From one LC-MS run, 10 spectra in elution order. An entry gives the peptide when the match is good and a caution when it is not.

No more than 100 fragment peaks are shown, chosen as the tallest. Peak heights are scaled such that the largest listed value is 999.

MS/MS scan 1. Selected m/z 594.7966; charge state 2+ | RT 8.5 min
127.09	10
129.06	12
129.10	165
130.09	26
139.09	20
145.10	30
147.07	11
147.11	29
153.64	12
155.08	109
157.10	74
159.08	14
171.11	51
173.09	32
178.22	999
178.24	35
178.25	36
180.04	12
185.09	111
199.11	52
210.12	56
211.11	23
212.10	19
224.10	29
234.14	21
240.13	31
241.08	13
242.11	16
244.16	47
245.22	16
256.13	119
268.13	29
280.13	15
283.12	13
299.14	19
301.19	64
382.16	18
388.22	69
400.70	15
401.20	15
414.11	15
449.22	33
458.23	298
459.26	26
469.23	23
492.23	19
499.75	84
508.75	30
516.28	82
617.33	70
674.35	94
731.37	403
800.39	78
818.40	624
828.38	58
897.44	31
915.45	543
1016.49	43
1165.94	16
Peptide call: ATTPSGGTGASGPK
Est. probability: 99%
Molecular formula: C48H81N15O20; Calculated monoisotopic mass: 1187.5782 Da; Backbone bonds with an ion: 12 of 13
Assigned peaks: 129.06 int. GA, 129.10 y1-H2O, 130.09 y1-NH3, 145.10 a2, 147.11 y1, 155.08 b2-H2O, 157.10 int. PS-CO, 159.08 int. GT, 171.11 int. TP-CO, 173.09 b2, 185.09 int. PS, 199.11 int. TP, 224.10 int. PSG-H2O, 242.11 int. PSG, 244.16 y2, 256.13 b3-H2O, 299.14 int. PSGG, 301.19 y3, 388.22 y4, 400.70 y10-H2O++, 449.22 y11-H2O++, 459.26 y5, 499.75 y12-H2O++, 508.75 y12++, 516.28 y6, 617.33 y7, 674.35 y8, 731.37 y9, 800.39 y10-H2O, 818.40 y10, 897.44 y11-H2O, 915.45 y11

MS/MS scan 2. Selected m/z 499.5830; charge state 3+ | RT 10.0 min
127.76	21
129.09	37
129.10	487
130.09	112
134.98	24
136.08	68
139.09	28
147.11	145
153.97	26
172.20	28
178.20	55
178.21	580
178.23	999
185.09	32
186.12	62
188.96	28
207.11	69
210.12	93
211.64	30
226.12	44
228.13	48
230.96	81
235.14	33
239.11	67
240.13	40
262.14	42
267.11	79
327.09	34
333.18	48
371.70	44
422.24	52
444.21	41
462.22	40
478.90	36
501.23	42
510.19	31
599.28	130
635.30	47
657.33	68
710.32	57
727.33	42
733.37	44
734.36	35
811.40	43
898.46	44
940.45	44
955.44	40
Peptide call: [Formyl]-KAGKEDIQHEADK
Est. probability: 65%
Could also be: K[Formyl]AGKEDIQHEADK [20%]
The site of the modification is ambiguous.
Assigned peaks, taking the likeliest candidate: 129.10 a1, 130.09 y1-NH3, 147.11 y1, 210.12 b2-H2O, 228.13 b2, 262.14 y2, 333.18 y3, 444.21 y4-H2O, 462.22 y4, 599.28 y5, 635.30 y11++, 657.33 b6, 710.32 y6-NH3, 727.33 y6, 898.46 b8, 955.44 y8

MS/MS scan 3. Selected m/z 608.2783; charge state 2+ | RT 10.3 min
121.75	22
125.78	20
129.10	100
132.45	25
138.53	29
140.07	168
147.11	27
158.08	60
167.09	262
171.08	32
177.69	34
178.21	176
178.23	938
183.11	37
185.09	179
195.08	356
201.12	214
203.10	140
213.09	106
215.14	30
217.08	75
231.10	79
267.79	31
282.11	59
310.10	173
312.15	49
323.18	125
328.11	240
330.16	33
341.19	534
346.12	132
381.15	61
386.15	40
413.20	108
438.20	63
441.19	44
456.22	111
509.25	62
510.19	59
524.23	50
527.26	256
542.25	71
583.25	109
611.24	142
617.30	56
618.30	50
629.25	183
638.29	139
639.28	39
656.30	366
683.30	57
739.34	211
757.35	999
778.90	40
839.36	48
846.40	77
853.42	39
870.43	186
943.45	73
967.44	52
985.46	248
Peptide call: ETDITEADH[Carbamidomethyl]K
Est. probability: 75%
Assigned peaks: 129.10 y1-H2O, 147.11 y1, 203.10 a2, 213.09 b2-H2O, 215.14 int. IT, 217.08 int. TD, 231.10 b2, 323.18 y2-H2O, 328.11 b3-H2O, 341.19 y2, 346.12 b3, 438.20 y3-H2O, 441.19 b4-H2O, 456.22 y3, 509.25 y4-H2O, 527.26 y4, 542.25 b5-H2O, 638.29 y5-H2O, 656.30 y5, 739.34 y6-H2O, 757.35 y6, 870.43 y7, 967.44 y8-H2O, 985.46 y8

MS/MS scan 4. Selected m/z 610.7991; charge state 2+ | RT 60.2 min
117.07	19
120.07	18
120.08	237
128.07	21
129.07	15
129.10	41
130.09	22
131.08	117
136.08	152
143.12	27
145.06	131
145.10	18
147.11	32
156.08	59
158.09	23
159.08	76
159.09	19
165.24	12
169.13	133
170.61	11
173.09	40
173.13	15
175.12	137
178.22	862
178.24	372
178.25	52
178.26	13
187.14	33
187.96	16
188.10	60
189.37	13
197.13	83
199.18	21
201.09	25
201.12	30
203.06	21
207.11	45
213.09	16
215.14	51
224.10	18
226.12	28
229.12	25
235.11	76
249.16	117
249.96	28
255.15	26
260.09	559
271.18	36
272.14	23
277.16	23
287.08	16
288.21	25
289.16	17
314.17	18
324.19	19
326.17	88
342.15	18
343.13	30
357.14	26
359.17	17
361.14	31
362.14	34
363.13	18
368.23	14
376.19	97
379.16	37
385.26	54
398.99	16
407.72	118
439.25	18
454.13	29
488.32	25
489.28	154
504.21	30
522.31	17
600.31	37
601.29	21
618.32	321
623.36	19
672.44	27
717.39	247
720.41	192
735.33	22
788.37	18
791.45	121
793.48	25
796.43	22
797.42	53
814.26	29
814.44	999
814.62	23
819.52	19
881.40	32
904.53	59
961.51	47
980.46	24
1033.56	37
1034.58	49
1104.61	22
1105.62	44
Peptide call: SGDFPVEISNR
Est. probability: 99%
Molecular formula: C52H81N15O19; Calculated monoisotopic mass: 1219.5833 Da; Backbone bonds with an ion: 9 of 10
Assigned peaks: 117.07 a2, 120.08 imm(F), 145.06 b2, 158.09 y1-NH3, 169.13 int. PV-CO, 173.13 int. IS-CO, 175.12 y1, 197.13 int. PV, 201.12 int. IS, 229.12 int. VE, 260.09 b3, 272.14 y2-NH3, 289.16 y2, 326.17 int. PVE, 359.17 y3-NH3, 376.19 y3, 407.72 y7++, 439.25 int. PVEI, 489.28 y4, 504.21 b5, 600.31 y5-H2O, 601.29 y5-NH3, 618.32 y5, 717.39 y6, 796.43 y7-H2O, 797.42 y7-NH3, 814.44 y7, 961.51 y8

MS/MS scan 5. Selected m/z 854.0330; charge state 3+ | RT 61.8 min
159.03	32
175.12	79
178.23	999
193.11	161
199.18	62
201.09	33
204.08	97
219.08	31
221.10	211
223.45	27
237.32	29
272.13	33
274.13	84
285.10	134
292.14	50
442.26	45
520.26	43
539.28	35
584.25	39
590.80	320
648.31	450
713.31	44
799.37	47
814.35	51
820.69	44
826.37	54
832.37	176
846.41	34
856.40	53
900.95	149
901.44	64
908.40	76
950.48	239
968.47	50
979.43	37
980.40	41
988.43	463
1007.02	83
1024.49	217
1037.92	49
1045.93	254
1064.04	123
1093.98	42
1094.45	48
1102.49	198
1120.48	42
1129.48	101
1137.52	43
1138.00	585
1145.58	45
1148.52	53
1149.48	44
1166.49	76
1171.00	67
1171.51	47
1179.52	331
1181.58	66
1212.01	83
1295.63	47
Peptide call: HM[Oxidation]ALDC[Carbamidomethyl]SNFGDDRPLTGC[Carbamidomethyl]SFSR with an M+1 precursor
Est. probability: 99%
Molecular formula: C104H159N33O37S3; Calculated monoisotopic mass: 2558.0737 Da; Backbone bonds with an ion: 12 of 21
Assigned peaks: 175.12 y1, 219.08 int. M[Oxidation]A, 221.10 b2-CH4SO, 285.10 b2, 292.14 b3-CH4SO, 584.25 b5, 590.80 y10++, 648.31 y11++, 713.31 y6, 799.37 y14-NH3++, 814.35 y7, 832.37 parent-CH4SO+++, 908.40 y16++, 979.43 y17-H2O++, 988.43 y17++, 1024.49 y9, 1045.93 y18++, 1093.98 y19-NH3++, 1102.49 y19++, 1129.48 y20-NH3++, 1138.00 y20++, 1149.48 b20++, 1295.63 y11

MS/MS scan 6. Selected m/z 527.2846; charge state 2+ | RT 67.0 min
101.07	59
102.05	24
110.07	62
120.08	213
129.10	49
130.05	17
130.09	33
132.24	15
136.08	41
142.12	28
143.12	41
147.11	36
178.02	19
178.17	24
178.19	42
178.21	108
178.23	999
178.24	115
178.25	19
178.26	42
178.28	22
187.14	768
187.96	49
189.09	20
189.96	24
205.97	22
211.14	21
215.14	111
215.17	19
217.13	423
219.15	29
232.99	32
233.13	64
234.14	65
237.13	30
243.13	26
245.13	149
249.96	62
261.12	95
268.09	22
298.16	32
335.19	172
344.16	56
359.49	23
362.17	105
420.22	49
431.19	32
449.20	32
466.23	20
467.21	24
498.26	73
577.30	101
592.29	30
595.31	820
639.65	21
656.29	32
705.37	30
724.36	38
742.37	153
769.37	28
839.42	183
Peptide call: TLPFPYTSK
Est. probability: 99%
Molecular formula: C51H76N10O14; Calculated monoisotopic mass: 1052.5542 Da; Backbone bonds with an ion: 7 of 8
Assigned peaks: 120.08 imm(F), 129.10 y1-H2O, 130.09 y1-NH3, 136.08 imm(Y), 147.11 y1, 187.14 a2, 189.09 int. TS, 211.14 int. LP, 215.14 b2, 217.13 int. PF-CO, 233.13 int. PY-CO, 234.14 y2, 245.13 int. PF, 261.12 int. PY, 298.16 y5++, 335.19 y3, 344.16 int. PYT-H2O, 362.17 int. PYT, 420.22 y7++, 449.20 int. PYTS, 498.26 y4, 577.30 y5-H2O, 595.31 y5, 724.36 y6-H2O, 742.37 y6, 839.42 y7

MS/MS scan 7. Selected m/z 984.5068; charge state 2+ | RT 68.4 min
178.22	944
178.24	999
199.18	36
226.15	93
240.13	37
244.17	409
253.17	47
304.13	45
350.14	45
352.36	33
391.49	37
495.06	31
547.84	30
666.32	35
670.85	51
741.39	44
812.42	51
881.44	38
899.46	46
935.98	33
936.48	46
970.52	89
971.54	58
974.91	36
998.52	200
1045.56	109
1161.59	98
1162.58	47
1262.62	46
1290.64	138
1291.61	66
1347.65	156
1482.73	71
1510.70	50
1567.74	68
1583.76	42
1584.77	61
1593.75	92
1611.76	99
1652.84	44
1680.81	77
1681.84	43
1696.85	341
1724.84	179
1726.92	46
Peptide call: IRDVQEASVYEGYTLPK
Est. probability: 99%
Molecular formula: C88H138N22O29; Calculated monoisotopic mass: 1967.0000 Da; Backbone bonds with an ion: 10 of 16
Assigned peaks: 226.15 y2-H2O, 244.17 y2, 253.17 b2-NH3, 350.14 int. YEG, 741.39 b6, 812.42 b7, 881.44 b8-H2O, 899.46 b8, 998.52 b9, 1161.59 b10, 1290.64 b11, 1347.65 b12, 1510.70 b13, 1583.76 a14, 1584.77 a14 iso1, 1593.75 b14-H2O, 1611.76 b14, 1680.81 y15-H2O, 1696.85 a15, 1724.84 b15

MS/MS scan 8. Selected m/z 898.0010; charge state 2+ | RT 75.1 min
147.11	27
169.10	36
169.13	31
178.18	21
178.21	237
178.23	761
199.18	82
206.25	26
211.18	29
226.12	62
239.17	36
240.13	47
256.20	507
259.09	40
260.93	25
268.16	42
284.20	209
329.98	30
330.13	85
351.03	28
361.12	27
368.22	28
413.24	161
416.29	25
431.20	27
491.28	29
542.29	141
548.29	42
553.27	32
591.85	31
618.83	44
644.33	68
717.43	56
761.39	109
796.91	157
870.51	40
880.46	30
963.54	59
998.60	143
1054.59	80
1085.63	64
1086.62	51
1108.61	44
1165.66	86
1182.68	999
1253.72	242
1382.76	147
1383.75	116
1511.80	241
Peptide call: [Carbamidomethyl]-LLEEAPSPALTAELRK
Est. probability: 70%
Assigned peaks: 147.11 y1, 169.10 int. AP, 256.20 a2, 259.09 int. EE, 284.20 b2, 330.13 int. EEA, 413.24 b3, 542.29 b4, 591.85 y11++, 717.43 y6, 998.60 y9, 1085.63 y10, 1165.66 y11-NH3, 1182.68 y11, 1253.72 y12, 1382.76 y13, 1511.80 y14

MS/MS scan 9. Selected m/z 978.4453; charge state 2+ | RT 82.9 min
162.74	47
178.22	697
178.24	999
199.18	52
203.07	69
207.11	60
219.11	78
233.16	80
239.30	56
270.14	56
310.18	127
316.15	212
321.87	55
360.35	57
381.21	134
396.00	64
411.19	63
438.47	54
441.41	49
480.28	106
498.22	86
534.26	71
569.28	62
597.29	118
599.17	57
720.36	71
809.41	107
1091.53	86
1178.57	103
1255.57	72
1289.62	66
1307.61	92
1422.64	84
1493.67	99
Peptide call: SDLFADESNPAAT[Formyl]EVAYK
Est. probability: 85%
Molecular formula: C85H126N20O33; Calculated monoisotopic mass: 1954.8796 Da; Backbone bonds with an ion: 11 of 17
Assigned peaks: 203.07 b2, 310.18 y2, 316.15 b3, 381.21 y3, 480.28 y4, 498.22 int. PAAT[Formyl]E, 534.26 b5, 597.29 int. PAAT[Formyl]EV, 720.36 y6-H2O, 809.41 y7, 1091.53 y10, 1178.57 y11, 1307.61 y12, 1422.64 y13, 1493.67 y14

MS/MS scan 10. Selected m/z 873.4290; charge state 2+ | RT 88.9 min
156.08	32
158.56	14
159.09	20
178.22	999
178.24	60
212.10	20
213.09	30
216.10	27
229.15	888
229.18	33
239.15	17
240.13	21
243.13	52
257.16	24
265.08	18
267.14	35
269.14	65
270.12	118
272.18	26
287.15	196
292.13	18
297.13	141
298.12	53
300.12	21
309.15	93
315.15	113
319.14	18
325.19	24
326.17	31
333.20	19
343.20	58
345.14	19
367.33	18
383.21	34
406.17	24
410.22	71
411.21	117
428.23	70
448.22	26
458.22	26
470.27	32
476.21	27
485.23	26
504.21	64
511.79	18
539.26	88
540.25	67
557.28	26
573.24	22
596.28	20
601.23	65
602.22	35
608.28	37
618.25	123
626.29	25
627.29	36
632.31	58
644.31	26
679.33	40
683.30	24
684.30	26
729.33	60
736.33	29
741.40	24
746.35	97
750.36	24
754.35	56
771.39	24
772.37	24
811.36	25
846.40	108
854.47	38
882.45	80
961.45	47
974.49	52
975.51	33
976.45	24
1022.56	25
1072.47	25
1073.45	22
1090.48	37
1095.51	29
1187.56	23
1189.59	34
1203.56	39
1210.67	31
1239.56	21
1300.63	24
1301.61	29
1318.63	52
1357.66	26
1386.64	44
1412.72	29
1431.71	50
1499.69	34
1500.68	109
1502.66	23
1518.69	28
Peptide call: QWIESQKPDSGFNPL
Est. probability: 99%
Molecular formula: C79H116N20O25; Calculated monoisotopic mass: 1744.8420 Da; Backbone bonds with an ion: 8 of 14
Assigned peaks: 159.09 imm(W), 212.10 int. NP, 213.09 int. PD, 216.10 int. SQ, 229.15 y2, 243.13 int. IE, 257.16 int. QK, 287.15 a2, 292.13 int. SGF, 297.13 b2-H2O, 298.12 b2-NH3, 300.12 int. PDS, 315.15 b2, 325.19 y3-H2O, 326.17 y3-NH3, 343.20 y3, 345.14 int. ESQ, 406.17 int. SGFN, 410.22 b3-H2O, 411.21 b3-NH3, 428.23 b3, 458.22 int. IESQ, 504.21 int. PDSGF, 539.26 b4-H2O, 540.25 b4-NH3, 557.28 b4, 618.25 int. PDSGFN, 626.29 b5-H2O, 627.29 b5-NH3, 644.31 b5, 750.36 b13-H2O++, 754.35 b6-H2O, 772.37 b6, 846.40 y8, 882.45 b7-H2O, 974.49 y9, 1095.51 b9-NH3, 1189.59 y11, 1239.56 b11-NH3, 1300.63 y12-H2O, 1301.61 y12-NH3, 1318.63 y12, 1386.64 b12-NH3, 1431.71 y13, 1499.69 b13-H2O, 1500.68 b13-NH3

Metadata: Material from Arabidopsis thaliana was analysed. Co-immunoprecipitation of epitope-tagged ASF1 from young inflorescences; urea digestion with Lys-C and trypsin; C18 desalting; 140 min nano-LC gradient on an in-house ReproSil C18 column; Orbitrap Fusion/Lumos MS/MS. Recorded for this sample: strain: Col-0; method: IP-MS, 140 min gradient, Orbitrap. Digest: trypsin. Fragmentation technique: HCD.